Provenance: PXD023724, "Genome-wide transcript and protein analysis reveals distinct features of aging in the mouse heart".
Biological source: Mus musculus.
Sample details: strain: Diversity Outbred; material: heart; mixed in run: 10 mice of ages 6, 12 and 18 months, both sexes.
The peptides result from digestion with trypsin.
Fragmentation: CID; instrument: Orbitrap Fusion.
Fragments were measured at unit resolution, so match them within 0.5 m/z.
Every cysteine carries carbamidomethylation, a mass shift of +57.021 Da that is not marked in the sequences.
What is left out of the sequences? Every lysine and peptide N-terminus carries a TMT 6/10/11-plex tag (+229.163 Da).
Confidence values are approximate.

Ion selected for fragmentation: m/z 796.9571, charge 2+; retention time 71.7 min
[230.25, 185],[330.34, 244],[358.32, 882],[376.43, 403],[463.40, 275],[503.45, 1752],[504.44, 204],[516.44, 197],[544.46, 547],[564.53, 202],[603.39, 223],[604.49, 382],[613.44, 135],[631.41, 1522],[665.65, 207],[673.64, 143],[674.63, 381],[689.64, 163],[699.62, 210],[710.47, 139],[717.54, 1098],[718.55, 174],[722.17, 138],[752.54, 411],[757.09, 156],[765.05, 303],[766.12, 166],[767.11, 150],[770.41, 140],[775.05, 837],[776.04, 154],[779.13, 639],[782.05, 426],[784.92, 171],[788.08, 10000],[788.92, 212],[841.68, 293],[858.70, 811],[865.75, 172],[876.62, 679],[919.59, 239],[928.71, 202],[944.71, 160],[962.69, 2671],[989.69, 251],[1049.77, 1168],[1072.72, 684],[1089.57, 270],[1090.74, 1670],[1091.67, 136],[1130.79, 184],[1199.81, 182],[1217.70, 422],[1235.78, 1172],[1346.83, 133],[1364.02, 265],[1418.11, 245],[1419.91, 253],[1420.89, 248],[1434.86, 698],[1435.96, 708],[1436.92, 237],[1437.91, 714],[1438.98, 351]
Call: QWSPLSTTSK
Reliability: 0.99
Next best: nothing close
Elemental formula: C66[13C]8H119N15[15N]2O21
Error: +1.3 ppm
Taxon: Mus musculus
Peptide ends: one end was not made by the enzyme
Residues whose order the peaks leave open: P4-L5
Peak assignments: 376.43 (y1), 463.40 (y2), 564.53 (y3), 665.65 (y4), 752.54 (y5), 962.69 (y7), 1049.77 (y8), 1235.78 (y9), 358.32 (b1), 544.46 (b2), 631.41 (b3), 841.68 (b5), 928.71 (b6), 1130.79 (b8), 1217.70 (b9), 613.44 (b3-H2O), 710.47 (b4-H2O), 330.34 (a1), 516.44 (a2), 603.39 (a3), 788.08 (prec-H2O++)